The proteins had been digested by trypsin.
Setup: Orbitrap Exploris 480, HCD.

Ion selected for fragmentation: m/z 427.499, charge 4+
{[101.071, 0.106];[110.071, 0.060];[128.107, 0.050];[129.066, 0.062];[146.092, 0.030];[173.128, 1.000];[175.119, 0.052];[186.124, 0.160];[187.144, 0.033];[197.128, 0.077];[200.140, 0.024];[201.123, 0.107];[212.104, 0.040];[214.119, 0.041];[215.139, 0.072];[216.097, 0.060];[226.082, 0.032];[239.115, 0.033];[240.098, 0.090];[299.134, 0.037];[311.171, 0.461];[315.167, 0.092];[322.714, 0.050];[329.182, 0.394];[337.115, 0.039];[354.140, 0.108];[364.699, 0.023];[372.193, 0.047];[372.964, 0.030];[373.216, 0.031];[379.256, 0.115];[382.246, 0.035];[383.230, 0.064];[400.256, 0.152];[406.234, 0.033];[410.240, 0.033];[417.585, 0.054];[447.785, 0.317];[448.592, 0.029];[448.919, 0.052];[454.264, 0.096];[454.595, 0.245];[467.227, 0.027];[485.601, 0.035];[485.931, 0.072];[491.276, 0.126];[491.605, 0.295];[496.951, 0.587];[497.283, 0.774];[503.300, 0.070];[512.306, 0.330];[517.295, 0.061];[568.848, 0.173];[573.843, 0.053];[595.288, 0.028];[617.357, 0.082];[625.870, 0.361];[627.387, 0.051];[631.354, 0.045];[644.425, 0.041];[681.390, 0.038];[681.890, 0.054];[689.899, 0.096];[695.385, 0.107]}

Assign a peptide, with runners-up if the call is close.
SIQQNLEHILSRIR
Match confidence: secure, 99%
Other contenders: none found

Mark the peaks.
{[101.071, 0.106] [immonium Q];[110.071, 0.060] [immonium H];[128.107, 0.050] [none];[129.066, 0.062] [none];[146.092, 0.030] [none];[173.128, 1.000] [a2];[175.119, 0.052] [y1];[186.124, 0.160] [none];[187.144, 0.033] [none];[197.128, 0.077] [none];[200.140, 0.024] [none];[201.123, 0.107] [b2];[212.104, 0.040] [none];[214.119, 0.041] [none];[215.139, 0.072] [none];[216.097, 0.060] [none];[226.082, 0.032] [none];[239.115, 0.033] [none];[240.098, 0.090] [none];[299.134, 0.037] [none];[311.171, 0.461] [b3-H2O];[315.167, 0.092] [none];[322.714, 0.050] [y5++];[329.182, 0.394] [b3];[337.115, 0.039] [none];[354.140, 0.108] [none];[364.699, 0.023] [none];[372.193, 0.047] [none];[372.964, 0.030] [none];[373.216, 0.031] [none];[379.256, 0.115] [y6++];[382.246, 0.035] [none];[383.230, 0.064] [none];[400.256, 0.152] [none];[406.234, 0.033] [none];[410.240, 0.033] [none];[417.585, 0.054] [y10+++];[447.785, 0.317] [y7++];[448.592, 0.029] [none];[448.919, 0.052] [none];[454.264, 0.096] [none];[454.595, 0.245] [none];[467.227, 0.027] [b8-NH3++];[485.601, 0.035] [none];[485.931, 0.072] [none];[491.276, 0.126] [none];[491.605, 0.295] [none];[496.951, 0.587] [none];[497.283, 0.774] [none];[503.300, 0.070] [y8-H2O++];[512.306, 0.330] [y8++];[517.295, 0.061] [none];[568.848, 0.173] [y9++];[573.843, 0.053] [none];[595.288, 0.028] [none];[617.357, 0.082] [y10-NH3++];[625.870, 0.361] [y10++];[627.387, 0.051] [y5-NH3];[631.354, 0.045] [none];[644.425, 0.041] [y5];[681.390, 0.038] [y11-NH3++];[681.890, 0.054] [y11-NH3++ 13C];[689.899, 0.096] [y11++];[695.385, 0.107] [none]}